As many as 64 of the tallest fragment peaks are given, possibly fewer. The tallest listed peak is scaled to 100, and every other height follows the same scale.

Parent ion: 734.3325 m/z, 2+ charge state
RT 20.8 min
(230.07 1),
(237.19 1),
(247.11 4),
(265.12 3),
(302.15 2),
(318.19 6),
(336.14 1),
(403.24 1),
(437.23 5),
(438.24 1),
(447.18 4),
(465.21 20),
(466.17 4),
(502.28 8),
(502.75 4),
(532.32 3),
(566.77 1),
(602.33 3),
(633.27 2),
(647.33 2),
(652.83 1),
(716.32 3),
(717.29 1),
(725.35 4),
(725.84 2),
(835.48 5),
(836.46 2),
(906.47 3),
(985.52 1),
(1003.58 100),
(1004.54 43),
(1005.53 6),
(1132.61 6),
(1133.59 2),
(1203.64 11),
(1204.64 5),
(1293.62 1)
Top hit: YTAEPATSDELDR (almost certain)
PTMs: none
Monoisotopic mass: 1466.6525 Da
Precursor error: -1.4 ppm
Backbone bonds with an ion: 9 of 12
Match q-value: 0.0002
Source protein: Small ribosomal subunit protein bS6 (rpsF, Q8G756)
Protein positions: 68-80
Species: Bifidobacterium longum
Measured neutral mass: 1466.650 Da
Stretches of unproven order: Y1-T2, T7-S8, L11-D12
Ion assignments: [(237.19, "a2"), (247.11, "b2-H2O"), (265.12, "b2"), (318.19, "b3-H2O"), (403.24, "y3"), (437.23, "a4"), (447.18, "b4-H2O"), (465.21, "b4"), (466.17, "b4 isotope"), (502.28, "y9++"), (532.32, "y4"), (602.33, "y11++"), (633.27, "b6"), (647.33, "y5"), (725.35, "precursor-H2O++"), (835.48, "y7"), (836.46, "y7 isotope"), (906.47, "y8"), (985.52, "y9-H2O"), (1003.58, "y9"), (1004.54, "y9 isotope"), (1132.61, "y10"), (1133.59, "y10 isotope"), (1203.64, "y11"), (1204.64, "y11 isotope"), (1293.62, "b12")]

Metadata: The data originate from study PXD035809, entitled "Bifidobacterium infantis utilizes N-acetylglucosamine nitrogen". Species in the dataset: Bifidobacterium longum subsp. infantis and Bifidobacterium longum subsp. infantis ATCC 15697 = JCM 1222 = DSM 20088. Sample conditions: strain: ATCC 15697 (UMA 272); material: cells; medium: modified MRS with L-cysteine 0.03% only; time: mid-exponential phase. The digestion used trypsin. Data acquired on Orbitrap Fusion. Low-resolution MS/MS; allow 0.5 m/z on fragment masses.